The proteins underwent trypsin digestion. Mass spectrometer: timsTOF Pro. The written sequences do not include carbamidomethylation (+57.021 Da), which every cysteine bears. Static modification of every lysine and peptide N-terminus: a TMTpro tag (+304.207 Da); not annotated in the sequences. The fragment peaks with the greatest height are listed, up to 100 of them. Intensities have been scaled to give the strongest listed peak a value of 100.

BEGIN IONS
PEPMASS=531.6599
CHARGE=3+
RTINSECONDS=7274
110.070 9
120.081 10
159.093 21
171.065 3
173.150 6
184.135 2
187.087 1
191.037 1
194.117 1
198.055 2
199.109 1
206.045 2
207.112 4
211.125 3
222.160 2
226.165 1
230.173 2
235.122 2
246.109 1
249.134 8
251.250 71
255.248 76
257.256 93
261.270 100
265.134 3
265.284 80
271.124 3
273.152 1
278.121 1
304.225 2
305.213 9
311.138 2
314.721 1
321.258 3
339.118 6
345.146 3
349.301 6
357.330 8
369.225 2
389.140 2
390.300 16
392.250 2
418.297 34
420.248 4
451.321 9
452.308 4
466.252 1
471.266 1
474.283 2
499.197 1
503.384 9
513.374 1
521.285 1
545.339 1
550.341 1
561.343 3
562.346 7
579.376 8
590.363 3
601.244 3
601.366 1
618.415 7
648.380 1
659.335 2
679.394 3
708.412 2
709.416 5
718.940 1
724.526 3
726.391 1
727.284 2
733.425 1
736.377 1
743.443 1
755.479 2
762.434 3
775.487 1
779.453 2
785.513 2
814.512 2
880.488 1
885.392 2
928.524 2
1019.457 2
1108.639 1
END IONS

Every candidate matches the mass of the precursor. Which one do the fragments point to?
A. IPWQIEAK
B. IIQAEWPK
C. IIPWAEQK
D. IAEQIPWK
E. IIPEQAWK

Candidate C: IIPWAEQK.

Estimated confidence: 0.98
Fragment assignments: 159.093 imm(W) | 226.165 y_1(2+) | 305.213 cleaved tag | 390.300 a_1 | 418.297 b_1 | 451.321 y_1 | 503.384 a_2 | 513.374 b_2-H2O | 562.346 y_2-NH3 | 579.376 y_2 | 708.412 y_3 | 762.434 y_4-NH3 | 779.453 y_4 | 814.512 b_4